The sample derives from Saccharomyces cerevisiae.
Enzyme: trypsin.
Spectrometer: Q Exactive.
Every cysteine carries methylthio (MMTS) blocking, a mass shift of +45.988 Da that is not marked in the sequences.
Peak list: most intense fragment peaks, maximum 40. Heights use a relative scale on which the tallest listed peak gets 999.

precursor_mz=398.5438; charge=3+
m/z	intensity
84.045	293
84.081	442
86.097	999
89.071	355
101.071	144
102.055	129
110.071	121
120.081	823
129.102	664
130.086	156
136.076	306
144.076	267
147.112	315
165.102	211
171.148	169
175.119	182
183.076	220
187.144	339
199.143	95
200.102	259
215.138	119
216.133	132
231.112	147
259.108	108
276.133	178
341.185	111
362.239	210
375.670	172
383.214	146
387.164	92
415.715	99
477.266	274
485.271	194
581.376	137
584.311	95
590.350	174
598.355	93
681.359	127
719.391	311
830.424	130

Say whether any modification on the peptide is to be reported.
None.

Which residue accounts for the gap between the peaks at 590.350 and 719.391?
The gap is 129.041, which matches glutamate (E), residue mass 129.043.

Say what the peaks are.
147.112 [y1], 362.239 [y3], 477.266 [y4], 590.350 [y5], 719.391 [y6], 200.102 [b2], 129.102 [y1-18], 130.086 [y1-17], 830.424 [y7-17], 415.715 [y7-17^2], 183.076 [b2-17], 216.133 [internal SK], 276.133 [internal QF], 84.045 [Imm-E-18], 84.081 [Imm-K-17], 86.097 [Imm-L/I], 101.071 [Imm-Q], 102.055 [Imm-E], 120.081 [Imm-F]

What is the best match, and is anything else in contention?
- AQFQELDSKK [99%]

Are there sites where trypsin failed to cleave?
n = 1; after K9.